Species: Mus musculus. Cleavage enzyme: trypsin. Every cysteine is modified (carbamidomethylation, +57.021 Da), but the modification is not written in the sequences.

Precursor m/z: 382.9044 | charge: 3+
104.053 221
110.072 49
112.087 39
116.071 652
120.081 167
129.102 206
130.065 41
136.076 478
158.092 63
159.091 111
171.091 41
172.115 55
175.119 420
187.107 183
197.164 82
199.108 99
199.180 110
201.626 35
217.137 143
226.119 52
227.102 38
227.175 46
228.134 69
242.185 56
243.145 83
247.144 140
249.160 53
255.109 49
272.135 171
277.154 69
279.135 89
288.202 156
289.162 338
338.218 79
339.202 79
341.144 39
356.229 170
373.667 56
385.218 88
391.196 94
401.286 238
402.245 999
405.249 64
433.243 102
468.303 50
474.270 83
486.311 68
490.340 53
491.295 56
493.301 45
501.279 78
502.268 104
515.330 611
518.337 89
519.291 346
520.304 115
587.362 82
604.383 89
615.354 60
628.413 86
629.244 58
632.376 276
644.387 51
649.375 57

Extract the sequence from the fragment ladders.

The precursor has m/z 382.9044 and charge 3+, which gives a neutral mass of 1145.691 Da.

y ladder from the C-terminus, baseline water + proton = 19.018:
y1 175.119: +156.101 = R
y2 289.162: +114.043 = N
y3 402.245: +113.083 = L/I
y4 515.330: +113.085 = L/I
y5 628.413: +113.083 = L/I
From the last y ion to the whole peptide (MH+): 518.29 = residues left unassigned

With a proton (1.007) as the starting point, the b ladder from the N-terminus reads:
b2 243.145: +242.138 = possibly E + L/I, or K + N
b3 356.229: +113.084 = L/I
b4 519.291: +163.062 = Y
b5 632.376: +113.085 = L/I

Partial sequence: <242.138>LYLLLNR. L stands for leucine or isoleucine, which have the same mass.

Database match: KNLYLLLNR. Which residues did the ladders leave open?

242.138 = KN (calculated 242.138)
Total: 1145.692 Da calculated, 1145.691 Da from the precursor.

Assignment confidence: 0.99
Interpreted peaks:
175.119	y1
289.162	y2
402.245	y3
201.626	y3²⁺
515.330	y4
628.413	y5
243.145	b2
356.229	b3
519.291	b4
632.376	b5
158.092	y1-NH3
272.135	y2-NH3
385.218	y3-NH3
226.119	b2-NH3
338.218	b3-H2O
339.202	b3-NH3
501.279	b4-H2O
502.268	b4-NH3
615.354	b5-NH3
491.295	a4
604.383	a5
199.180	internal-LL-CO
227.175	internal-LL
228.134	internal-NL
249.160	internal-LY-CO
277.154	internal-LY
391.196	internal-NLY
112.087	imm R-NH3
136.076	imm Y